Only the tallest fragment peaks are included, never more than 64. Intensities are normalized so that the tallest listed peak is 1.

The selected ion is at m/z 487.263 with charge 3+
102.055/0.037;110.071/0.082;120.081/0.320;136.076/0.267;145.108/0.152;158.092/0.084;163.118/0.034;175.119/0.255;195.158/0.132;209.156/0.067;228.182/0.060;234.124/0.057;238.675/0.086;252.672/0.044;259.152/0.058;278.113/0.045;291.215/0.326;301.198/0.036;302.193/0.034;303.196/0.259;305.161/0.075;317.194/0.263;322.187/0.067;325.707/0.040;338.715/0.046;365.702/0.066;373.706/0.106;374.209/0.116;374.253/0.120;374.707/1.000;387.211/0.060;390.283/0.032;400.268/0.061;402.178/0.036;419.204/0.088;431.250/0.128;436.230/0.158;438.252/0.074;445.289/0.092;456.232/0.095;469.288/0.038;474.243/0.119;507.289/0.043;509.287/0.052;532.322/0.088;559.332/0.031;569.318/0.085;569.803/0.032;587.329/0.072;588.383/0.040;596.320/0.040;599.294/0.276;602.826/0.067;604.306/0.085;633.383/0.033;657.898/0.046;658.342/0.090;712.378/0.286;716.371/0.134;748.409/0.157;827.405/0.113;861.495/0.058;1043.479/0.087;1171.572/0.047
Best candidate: [iTRAQ4plex]-K[iTRAQ4plex]SEDLYNFR
Conf.: very high
Monoisotopic mass: 1458.7711 Da
Bond coverage: 8 of 8
Organism: Mus musculus
Fragment ions: imm(E) 102.055, imm(F) 120.081, imm(Y) 136.076, intact tag 145.108, y1-17 158.092, y1 175.119, b1^2+ 209.156, b2^2+ 252.672, int(YN) 278.113, y2-17 305.161, b3^2+ 317.194, y2 322.187, b4-18^2+ 365.702, b4^2+ 374.707, y3-17 419.204, b5^2+ 431.250, y3 436.230, b7^2+ 569.803, y4 599.294, b3 633.383, y5 712.378, b4 748.409, y6 827.405, b5 861.495, y8 1043.479

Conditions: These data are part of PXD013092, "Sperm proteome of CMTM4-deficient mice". The sample originates from Mus musculus. Sample details: material: sperm; itraq mix: Cmtm4 knockout and wild type. enzyme=trypsin. Measurements were performed with Q Exactive as the instrument.